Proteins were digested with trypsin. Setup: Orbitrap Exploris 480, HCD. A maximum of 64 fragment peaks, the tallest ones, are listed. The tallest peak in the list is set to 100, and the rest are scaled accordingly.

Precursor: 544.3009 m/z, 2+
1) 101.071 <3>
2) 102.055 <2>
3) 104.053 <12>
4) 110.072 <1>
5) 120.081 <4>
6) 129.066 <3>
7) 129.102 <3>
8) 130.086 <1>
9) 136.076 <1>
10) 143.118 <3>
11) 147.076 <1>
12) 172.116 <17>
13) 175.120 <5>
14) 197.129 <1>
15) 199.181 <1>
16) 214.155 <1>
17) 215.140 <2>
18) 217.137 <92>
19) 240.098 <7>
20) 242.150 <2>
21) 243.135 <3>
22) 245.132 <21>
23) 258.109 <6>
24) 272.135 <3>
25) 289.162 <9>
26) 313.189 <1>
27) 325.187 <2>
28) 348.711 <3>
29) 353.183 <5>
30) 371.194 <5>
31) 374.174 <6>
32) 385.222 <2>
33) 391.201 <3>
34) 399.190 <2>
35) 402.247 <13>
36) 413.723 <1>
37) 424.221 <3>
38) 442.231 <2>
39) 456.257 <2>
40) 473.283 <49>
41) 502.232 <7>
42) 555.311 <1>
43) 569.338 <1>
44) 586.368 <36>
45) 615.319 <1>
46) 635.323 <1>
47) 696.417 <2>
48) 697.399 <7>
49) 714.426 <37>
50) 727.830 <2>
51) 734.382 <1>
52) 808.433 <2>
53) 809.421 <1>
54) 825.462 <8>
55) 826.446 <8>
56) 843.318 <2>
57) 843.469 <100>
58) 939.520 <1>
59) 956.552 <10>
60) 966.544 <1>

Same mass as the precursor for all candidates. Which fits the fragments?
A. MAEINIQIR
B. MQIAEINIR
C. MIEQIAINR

The answer is MIEQIAINR, option C. Number of matched b and y ions: 2 for A, 3 for B and 12 for C.

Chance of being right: 0.99
Identified fragments:
175.120 → y1
289.162 → y2
402.247 → y3
473.283 → y4
586.368 → y5
714.426 → y6
843.469 → y7
956.552 → y8
245.132 → b2
374.174 → b3
502.232 → b4
615.319 → b5
272.135 → y2-17
385.222 → y3-17
456.257 → y4-17
569.338 → y5-17
697.399 → y6-17
825.462 → y7-18
826.446 → y7-17
413.723 → y7-17(2+)
939.520 → y8-17
217.137 → a2
214.155 → int. QI-28
215.140 → int. IE-28
240.098 → int. EQ-18
242.150 → int. QI
243.135 → int. IE
258.109 → int. EQ
313.189 → int. QIA
353.183 → int. IEQ-18
371.194 → int. IEQ
442.231 → int. EQIA
101.071 → imm Q
102.055 → imm E
104.053 → imm M